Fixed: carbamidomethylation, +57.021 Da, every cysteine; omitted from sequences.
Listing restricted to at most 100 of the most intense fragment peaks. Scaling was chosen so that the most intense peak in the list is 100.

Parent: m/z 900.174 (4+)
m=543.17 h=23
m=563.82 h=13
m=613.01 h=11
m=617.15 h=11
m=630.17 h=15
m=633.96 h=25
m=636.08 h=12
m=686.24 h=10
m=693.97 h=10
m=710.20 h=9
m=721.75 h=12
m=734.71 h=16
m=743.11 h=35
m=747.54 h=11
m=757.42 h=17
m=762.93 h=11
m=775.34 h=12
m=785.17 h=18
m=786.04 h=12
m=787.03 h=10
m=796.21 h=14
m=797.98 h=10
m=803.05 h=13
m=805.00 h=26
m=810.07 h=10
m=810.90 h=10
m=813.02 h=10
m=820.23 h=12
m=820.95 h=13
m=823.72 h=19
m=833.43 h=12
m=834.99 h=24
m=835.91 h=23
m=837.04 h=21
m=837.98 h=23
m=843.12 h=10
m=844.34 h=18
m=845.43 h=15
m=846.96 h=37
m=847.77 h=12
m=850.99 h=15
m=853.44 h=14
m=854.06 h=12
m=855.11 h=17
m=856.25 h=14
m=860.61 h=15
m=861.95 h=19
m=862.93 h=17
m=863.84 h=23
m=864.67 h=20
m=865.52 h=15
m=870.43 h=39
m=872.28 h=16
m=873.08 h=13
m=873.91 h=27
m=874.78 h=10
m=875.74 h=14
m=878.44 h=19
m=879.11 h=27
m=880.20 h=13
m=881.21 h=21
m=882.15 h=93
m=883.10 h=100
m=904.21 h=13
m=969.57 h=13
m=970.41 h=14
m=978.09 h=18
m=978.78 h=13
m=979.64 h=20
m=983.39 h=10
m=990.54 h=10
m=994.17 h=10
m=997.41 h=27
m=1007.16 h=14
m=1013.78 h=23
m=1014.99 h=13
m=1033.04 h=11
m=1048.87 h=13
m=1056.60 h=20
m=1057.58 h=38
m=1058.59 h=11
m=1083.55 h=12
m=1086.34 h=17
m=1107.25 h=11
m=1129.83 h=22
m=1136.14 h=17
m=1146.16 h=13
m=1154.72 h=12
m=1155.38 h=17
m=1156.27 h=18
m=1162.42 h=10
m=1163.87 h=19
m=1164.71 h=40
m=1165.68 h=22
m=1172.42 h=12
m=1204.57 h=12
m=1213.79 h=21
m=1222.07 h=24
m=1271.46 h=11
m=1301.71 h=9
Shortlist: {"AVQMLSDAENLVNVSATEIWDQWSNTNSAFTR": "90%"}
Modified residues: none | Chemical formula: C155H237N43O54S | Monoisotopic mass: 3596.6842 Da | Intensity explained: 9% | Bond coverage: 5 of 31 | From protein: Tektin (PMACD_LOCUS8199, A0A821SS91) | Location: 329-360 | Residues the ladder does not order: A1-L5, S6-L11, V12-N13, S15-W23, S24-R32
Ions assigned: {"y18^2+": 1057.58, "b14^2+": 743.11, "y9": 997.41, "b5": 543.17, "y21^2+": 1213.79, "b11": 1172.42, "y19^2+": 1107.25}

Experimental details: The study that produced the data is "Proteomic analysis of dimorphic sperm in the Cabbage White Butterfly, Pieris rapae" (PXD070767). The specimen is from Pieris rapae rapae. The sample: health: wild-caught adult male. Digestion of the proteins employed trypsin. Mass spectrometer Orbitrap Fusion Lumos, fragmentation CID. Expect fragment mass errors of up to 0.5 m/z.